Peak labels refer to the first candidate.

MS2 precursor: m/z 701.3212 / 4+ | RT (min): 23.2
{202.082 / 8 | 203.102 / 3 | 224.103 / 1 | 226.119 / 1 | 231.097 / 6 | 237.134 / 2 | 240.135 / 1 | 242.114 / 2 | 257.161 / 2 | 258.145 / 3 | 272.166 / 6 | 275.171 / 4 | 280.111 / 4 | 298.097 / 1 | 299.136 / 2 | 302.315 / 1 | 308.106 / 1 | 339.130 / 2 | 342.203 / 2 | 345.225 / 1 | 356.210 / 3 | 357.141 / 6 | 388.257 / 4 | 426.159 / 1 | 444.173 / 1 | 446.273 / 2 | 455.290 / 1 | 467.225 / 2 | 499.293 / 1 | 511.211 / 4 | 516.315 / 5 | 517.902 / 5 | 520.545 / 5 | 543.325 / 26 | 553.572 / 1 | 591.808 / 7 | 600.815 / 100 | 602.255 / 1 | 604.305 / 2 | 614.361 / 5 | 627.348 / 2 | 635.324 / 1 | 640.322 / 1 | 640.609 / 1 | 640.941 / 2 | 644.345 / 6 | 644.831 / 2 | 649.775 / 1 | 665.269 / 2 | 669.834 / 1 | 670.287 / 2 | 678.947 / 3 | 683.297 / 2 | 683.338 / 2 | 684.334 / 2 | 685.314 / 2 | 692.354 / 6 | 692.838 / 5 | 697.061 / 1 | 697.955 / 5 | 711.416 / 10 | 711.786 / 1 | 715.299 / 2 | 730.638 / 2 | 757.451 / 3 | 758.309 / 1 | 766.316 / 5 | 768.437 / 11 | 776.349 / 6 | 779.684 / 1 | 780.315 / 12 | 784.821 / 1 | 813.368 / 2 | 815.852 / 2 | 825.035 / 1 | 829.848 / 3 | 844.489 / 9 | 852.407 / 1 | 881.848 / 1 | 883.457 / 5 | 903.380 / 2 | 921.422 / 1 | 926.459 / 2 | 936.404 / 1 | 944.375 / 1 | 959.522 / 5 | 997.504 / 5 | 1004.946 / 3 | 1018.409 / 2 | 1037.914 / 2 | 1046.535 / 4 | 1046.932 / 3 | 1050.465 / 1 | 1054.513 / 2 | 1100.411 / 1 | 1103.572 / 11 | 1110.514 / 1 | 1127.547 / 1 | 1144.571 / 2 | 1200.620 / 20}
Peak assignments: 345.225 y3+ +GLR, 446.273 y4+ +T, 543.325 y5+ +P, 272.166 y5++, 614.361 y6+ +A, 711.416 y7+ +P, 356.210 y7++, 768.437 y8+ +G, 883.457 y9+ +D, 997.504 y10+ +N, 1144.571 y11+ +F, 825.035 y23+++, 231.097 b2+ +TE, 467.225 b4+ +VH, 1100.411 b10+, 711.786 b13++ +HQG, 780.315 b14++ +H, 520.545 b14+++, 829.848 b15++ +V, 553.572 b15+++, 903.380 b16++ +F, 640.609 b17+++ +N, 678.947 b18+++ +D, 697.955 b19+++ +G, 1127.547 y11-NH3+, 1037.914 b19-NH3++, 203.102 a2+, 697.061 p-NH3++++, 226.119 internal GPA, 640.941 b17+++ isotope
Ranking:
* TEVHC(+57.02)ANC(+57.02)GAHQGHVFNDGPAPTGLR (confidence 0.99)
Elemental formula: C116H176N40O38S2 | Calculated monoisotopic mass: 2801.2511 Da | Error: +1.7 ppm | Share of listed intensity explained: 30% | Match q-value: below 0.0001 | Measured neutral mass: 2801.256 Da | Order taken from the database: T1-E2, C5-A10, H11-G13, G24-R26
Likely interfering peptide: NSPGSDSLQQLQK/2 at m/z 701.35, with 202.082 b2+, 275.171 y2+, 299.136 b3+, 388.257 y3+, 516.315 y4+, 757.451 y6+, 844.489 y7+, 959.522 y8+, 1103.572 y10+, 1200.620 y11+

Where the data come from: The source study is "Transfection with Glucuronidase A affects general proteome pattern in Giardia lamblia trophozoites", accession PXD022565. Sample source (organism): Giardia duodenalis assemblage B. The study tests how stable transfection with a plasmid expressing a foreign gene (E. coli glucuronidase A, GusA, with a puromycin resistance marker) changes the whole proteome of Giardia lamblia WBC6 trophozoites. Untransfected and GusA-transfected trophozoites were compared by label-free shotgun proteomics with three biological replicates each and three repeat injections. The sample: strain: WBC6; material: trophozoites; genotype: wild type (untransfected); medium: modified TYI-S-33. enzyme=trypsin. Acquired on Q Exactive HF with HCD.